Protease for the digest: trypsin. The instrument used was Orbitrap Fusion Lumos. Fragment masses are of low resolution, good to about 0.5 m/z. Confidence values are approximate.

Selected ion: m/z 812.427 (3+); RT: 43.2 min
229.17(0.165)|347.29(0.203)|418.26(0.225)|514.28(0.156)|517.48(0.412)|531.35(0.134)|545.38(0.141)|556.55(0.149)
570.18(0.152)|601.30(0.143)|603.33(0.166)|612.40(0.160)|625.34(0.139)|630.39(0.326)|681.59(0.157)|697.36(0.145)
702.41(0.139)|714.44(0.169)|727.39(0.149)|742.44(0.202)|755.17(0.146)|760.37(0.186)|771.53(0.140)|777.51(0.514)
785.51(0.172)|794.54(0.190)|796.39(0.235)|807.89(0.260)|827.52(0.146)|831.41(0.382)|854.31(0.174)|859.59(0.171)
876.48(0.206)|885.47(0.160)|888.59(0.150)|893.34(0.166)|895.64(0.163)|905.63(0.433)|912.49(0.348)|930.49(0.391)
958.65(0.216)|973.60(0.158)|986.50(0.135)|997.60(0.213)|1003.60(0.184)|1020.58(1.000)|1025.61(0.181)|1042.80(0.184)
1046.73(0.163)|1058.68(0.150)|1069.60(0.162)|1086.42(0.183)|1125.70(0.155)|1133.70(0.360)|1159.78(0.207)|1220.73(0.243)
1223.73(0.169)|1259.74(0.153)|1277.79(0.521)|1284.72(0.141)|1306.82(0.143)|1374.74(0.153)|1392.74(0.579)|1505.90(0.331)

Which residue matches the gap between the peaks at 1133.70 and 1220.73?
The peaks are 87.03 apart, matching serine (S) with residue mass 87.03.

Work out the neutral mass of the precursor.
2434.259 Da, obtained as 3 × (m/z − 1.00728).

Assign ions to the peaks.
y3 = 347.29, y4 = 418.26, y5 = 517.48, y6 = 630.39, y7 = 777.51, y8 = 905.63, y9 = 1020.58, y10 = 1133.70, y11 = 1220.73, y12 = 1277.79, y13 = 1392.74, y13++ = 697.36, y14 = 1505.90, b2 = 229.17, b5 = 531.35, b7 = 760.37, b8 = 831.41, b9 = 930.49, y6-H2O = 612.40, y8-NH3 = 888.59, y9-NH3 = 1003.60, y12-H2O = 1259.74, y13-H2O = 1374.74, y22-H2O++ = 1159.78, b5-NH3 = 514.28, b7-H2O = 742.44, b9-H2O = 912.49, b10-H2O = 1025.61

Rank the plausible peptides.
{"VETSNTQAVLDGSLDQFIVASLK": "99%"}

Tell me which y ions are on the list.
y3, y4, y5, y6, y7, y8, y9, y10, y11, y12, y13 and y14.